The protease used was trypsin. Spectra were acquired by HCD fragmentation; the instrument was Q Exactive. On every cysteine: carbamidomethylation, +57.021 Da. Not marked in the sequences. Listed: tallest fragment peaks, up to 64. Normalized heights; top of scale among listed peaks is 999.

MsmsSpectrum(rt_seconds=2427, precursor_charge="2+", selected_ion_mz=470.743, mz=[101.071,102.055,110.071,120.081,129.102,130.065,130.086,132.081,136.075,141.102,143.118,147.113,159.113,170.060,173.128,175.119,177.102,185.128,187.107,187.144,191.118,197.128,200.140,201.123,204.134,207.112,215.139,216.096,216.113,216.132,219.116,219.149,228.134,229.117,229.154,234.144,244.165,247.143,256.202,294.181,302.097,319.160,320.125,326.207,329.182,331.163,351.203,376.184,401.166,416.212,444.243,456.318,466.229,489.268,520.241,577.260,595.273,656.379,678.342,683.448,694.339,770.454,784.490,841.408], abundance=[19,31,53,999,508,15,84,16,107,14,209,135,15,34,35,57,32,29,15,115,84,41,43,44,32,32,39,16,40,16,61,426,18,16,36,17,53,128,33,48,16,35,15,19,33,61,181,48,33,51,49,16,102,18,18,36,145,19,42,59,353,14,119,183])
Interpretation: VFVEDGFK
ID confidence: 0.99
PTMs: none | Chemical formula: C45H65N9O13 | Theoretical neutral mass: 939.4702 Da | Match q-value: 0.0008 | Order not fixed by the main ion series: none
Fragment annotation:
imm. F	120.081
y1-H2O	129.102
a2	219.149
y6	694.339
y7	841.408
y3	351.203
y5	595.273
y1	147.113
b2	247.143
y4	466.229
y1-NH3	130.086
y2	294.181
internal FVE	376.184
internal VE-CO	201.123
y5-H2O	577.260
internal VEDG	401.166
imm. E	102.055
internal VE	229.117
internal EDG	302.097
internal DGF	320.125